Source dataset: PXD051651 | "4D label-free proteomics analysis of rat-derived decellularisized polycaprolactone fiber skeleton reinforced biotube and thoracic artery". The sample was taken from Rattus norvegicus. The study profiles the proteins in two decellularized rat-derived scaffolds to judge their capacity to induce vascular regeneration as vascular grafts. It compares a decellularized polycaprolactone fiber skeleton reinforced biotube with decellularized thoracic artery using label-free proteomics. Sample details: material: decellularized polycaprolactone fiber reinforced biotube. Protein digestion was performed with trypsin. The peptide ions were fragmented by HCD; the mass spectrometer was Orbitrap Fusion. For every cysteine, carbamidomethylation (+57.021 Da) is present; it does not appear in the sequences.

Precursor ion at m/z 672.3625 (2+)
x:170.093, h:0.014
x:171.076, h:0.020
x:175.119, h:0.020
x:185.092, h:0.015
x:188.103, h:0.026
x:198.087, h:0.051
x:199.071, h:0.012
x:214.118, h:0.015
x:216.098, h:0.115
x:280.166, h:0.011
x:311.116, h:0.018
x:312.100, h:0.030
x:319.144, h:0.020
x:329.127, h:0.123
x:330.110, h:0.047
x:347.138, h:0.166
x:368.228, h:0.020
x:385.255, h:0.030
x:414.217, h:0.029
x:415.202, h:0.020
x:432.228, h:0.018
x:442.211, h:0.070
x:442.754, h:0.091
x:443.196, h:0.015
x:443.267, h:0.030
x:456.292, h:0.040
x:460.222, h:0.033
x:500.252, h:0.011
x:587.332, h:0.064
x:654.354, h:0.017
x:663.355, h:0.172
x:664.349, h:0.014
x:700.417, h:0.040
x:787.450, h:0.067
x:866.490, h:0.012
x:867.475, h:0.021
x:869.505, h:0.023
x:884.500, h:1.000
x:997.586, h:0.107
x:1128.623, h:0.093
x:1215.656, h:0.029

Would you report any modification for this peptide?
No modifications to list.

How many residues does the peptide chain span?
12 amino acid residues.

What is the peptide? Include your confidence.
  QSMLPSLMAPLR [near certain, 99%]

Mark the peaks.
175.119  y1
185.092  internal PS
188.103  a2
198.087  b2-H2O
199.071  b2-NH3
216.098  b2
319.144  a3
329.127  b3-H2O
330.110  b3-NH3
347.138  b3
368.228  y3-NH3
385.255  y3
432.228  a4
442.211  b4-H2O
442.754  y8²⁺
443.196  b4-NH3
456.292  y4
460.222  b4
500.252  internal PSLMA
587.332  y5
663.355  p-H2O²⁺
700.417  y6
787.450  y7
866.490  y8-H2O
867.475  y8-NH3
884.500  y8
997.586  y9
1128.623  y10
1215.656  y11

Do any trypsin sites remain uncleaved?
Missed cleavages: none.